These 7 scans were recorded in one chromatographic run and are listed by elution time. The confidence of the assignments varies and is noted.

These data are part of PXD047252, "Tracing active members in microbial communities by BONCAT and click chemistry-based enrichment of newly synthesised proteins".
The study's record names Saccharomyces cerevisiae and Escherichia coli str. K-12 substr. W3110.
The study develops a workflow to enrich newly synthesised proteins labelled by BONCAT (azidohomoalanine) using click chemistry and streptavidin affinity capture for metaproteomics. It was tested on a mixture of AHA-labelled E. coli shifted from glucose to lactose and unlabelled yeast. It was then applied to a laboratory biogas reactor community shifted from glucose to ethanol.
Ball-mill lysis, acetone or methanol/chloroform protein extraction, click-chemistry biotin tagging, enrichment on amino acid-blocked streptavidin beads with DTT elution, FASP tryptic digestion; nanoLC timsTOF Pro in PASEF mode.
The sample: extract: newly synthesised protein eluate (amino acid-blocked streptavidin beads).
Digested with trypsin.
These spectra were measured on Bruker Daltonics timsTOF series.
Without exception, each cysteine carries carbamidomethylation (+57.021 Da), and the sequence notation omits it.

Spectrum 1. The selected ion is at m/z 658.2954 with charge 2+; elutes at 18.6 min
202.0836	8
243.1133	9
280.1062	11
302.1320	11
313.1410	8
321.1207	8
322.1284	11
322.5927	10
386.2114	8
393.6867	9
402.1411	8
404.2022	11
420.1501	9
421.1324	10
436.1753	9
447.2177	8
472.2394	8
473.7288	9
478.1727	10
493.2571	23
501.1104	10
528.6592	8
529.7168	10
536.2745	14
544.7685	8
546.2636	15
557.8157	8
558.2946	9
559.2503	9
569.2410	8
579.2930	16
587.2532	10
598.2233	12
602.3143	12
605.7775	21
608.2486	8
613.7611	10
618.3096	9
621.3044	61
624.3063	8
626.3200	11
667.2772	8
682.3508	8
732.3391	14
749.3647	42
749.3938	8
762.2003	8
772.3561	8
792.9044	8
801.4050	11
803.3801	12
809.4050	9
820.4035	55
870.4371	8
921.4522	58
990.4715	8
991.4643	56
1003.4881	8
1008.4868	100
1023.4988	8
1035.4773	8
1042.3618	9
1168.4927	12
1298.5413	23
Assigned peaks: 493.2571 is y4 | 621.3044 is y5 | 749.3647 is y6 | 820.4035 is y7 | 921.4522 is y8 | 1008.4868 is y9 | 732.3391 is y6-NH3 | 803.3801 is y7-NH3 | 990.4715 is y9-H2O | 991.4643 is y9-NH3 | 478.1727 is b4-H2O | 280.1062 is a2
Shortlist: {"FCSTAQQGFNR": 0.99}
Explained intensity: 47%
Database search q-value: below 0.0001

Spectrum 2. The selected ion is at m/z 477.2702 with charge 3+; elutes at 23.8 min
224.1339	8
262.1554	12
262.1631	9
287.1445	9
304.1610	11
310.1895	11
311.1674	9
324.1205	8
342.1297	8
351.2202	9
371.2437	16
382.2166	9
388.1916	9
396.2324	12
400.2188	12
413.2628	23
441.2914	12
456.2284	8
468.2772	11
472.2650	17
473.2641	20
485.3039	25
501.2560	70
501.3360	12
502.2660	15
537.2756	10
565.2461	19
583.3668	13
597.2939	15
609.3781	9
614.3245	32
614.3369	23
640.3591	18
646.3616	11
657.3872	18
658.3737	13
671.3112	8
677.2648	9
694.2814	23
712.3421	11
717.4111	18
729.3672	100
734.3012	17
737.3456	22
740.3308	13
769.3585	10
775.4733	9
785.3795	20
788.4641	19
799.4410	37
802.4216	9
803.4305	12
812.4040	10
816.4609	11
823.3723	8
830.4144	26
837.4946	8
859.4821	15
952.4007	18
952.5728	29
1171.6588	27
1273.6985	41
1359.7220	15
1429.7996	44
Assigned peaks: 351.2202 is y6^2+ | 816.4609 is y7 | 1273.6985 is y11 | 501.2560 is b4 | 614.3369 is b5 | 729.3672 is b6 | 830.4144 is b7 | 413.2628 is y3-NH3 | 583.3668 is y5-NH3 | 799.4410 is y7-NH3 | 712.3421 is b6-NH3 | 812.4040 is b7-H2O | 473.2641 is a4 | 802.4216 is a7 | 1429.7996 is p
Shortlist: {"RTGWLDTVAVRR": 0.90}
Explained intensity: 39%
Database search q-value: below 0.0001

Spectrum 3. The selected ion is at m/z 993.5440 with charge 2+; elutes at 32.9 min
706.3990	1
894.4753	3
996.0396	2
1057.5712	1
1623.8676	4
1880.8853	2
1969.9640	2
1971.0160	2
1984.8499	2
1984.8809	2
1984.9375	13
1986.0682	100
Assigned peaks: 1057.5712 is y12 | 706.3990 is y15^2+ | 1623.8676 is y17 | 1986.0682 is p
Shortlist: {"AKYPDLQIIGGNVATAAGAR": 0.60}

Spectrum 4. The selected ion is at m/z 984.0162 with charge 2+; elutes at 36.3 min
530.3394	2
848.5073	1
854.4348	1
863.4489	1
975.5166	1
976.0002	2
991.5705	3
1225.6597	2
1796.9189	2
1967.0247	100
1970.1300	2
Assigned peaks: 530.3394 is y5 | 991.5705 is y10 | 1225.6597 is y12 | 863.4489 is y17^2+ | 1796.9189 is y18 | 854.4348 is y17-H2O^2+ | 975.5166 is p-NH3^2+ | 1967.0247 is p
Shortlist: {"GLAQGTDVSFGSFGLKAVGR": 0.90}
Explained intensity: 96%
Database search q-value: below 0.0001

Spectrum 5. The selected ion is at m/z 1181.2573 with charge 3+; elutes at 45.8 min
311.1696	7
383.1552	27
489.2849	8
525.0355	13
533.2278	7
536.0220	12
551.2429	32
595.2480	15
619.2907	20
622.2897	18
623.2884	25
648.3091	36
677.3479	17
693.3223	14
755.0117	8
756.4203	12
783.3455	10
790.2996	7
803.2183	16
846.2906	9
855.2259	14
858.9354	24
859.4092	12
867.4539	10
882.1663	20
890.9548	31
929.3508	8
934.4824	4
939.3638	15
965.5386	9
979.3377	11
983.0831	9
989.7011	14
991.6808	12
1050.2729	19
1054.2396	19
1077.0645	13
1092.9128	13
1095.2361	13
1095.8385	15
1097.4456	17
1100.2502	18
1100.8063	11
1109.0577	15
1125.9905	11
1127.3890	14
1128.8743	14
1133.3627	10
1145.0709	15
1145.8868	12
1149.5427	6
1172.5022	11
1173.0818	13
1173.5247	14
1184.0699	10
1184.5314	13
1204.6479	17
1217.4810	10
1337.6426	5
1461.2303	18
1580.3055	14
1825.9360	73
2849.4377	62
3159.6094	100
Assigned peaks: 934.4824 is y8 | 2849.4377 is y28 | 3159.6094 is y32 | 1580.3055 is y32^2+ | 383.1552 is b4 | 551.2429 is b6 | 622.2897 is b7 | 693.3223 is b8 | 1825.9360 is b20 | 533.2278 is b6-H2O | 311.1696 is internal-NVP
Shortlist: {"[Gln->pyro-Glu]-QEAAPAAAPAPAAGVKEVNVPDIGGDEVEVTEVMVK": 0.60}

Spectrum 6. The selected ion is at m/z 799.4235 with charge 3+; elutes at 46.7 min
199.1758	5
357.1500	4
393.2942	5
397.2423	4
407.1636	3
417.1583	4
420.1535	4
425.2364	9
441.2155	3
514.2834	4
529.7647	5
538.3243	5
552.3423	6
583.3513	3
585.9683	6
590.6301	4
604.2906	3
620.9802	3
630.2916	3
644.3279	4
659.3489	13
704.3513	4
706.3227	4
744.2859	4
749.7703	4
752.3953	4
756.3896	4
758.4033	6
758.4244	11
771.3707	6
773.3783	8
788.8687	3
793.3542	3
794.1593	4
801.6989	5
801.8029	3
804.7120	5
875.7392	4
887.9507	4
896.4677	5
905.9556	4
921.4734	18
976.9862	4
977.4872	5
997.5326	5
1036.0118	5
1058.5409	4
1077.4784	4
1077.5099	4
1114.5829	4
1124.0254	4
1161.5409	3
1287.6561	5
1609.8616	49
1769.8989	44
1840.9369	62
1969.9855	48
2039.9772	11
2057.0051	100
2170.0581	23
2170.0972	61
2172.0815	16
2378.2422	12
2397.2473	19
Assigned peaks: 659.3489 is y6 | 758.4244 is y7 | 1058.5409 is y9 | 529.7647 is y9^2+ | 1609.8616 is y14 | 1769.8989 is y15 | 1840.9369 is y16 | 1969.9855 is y17 | 2057.0051 is y18 | 2170.0972 is y19 | 997.5326 is b9 | 976.9862 is y17-NH3^2+ | 2039.9772 is y18-NH3 | 538.3243 is b5-H2O | 552.3423 is internal-PLILD | 977.4872 is y17-NH3^2+ isotope
Shortlist: {"LLLSEACPLILDYHVALDNAR": 0.95}
Explained intensity: 61%
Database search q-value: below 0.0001

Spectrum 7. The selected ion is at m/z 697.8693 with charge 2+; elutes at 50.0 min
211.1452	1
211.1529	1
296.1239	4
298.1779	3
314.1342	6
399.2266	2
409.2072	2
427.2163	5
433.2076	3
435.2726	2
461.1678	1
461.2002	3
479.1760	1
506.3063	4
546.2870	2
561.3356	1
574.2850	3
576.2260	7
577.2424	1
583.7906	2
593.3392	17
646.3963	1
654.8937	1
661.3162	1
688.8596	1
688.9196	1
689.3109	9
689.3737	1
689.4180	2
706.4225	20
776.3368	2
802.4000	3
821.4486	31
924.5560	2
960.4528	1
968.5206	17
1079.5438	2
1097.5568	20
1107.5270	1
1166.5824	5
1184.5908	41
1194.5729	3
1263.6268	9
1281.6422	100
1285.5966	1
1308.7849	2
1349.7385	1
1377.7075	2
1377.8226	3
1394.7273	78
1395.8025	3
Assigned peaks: 435.2726 is y3 | 506.3063 is y4 | 593.3392 is y5 | 706.4225 is y6 | 821.4486 is y7 | 968.5206 is y8 | 1097.5568 is y9 | 1184.5908 is y10 | 1281.6422 is y11 | 211.1452 is b2 | 298.1779 is b3 | 427.2163 is b4 | 574.2850 is b5 | 689.3109 is b6 | 802.4000 is b7 | 960.4528 is b9 | 1107.5270 is b10 | 1079.5438 is y9-H2O | 1166.5824 is y10-H2O | 583.7906 is y10-H2O^2+ | 1263.6268 is y11-H2O | 409.2072 is b4-H2O | 546.2870 is a5 | 661.3162 is a6 | 688.8596 is p-H2O^2+ | 1394.7273 is p | 296.1239 is internal-PSE-H2O | 314.1342 is internal-PSE | 461.2002 is internal-PSEF | 479.1760 is internal-SEFD | 576.2260 is internal-PSEFD
Shortlist: {"LPSEFDLSAFLR": 0.99}
Explained intensity: 92%
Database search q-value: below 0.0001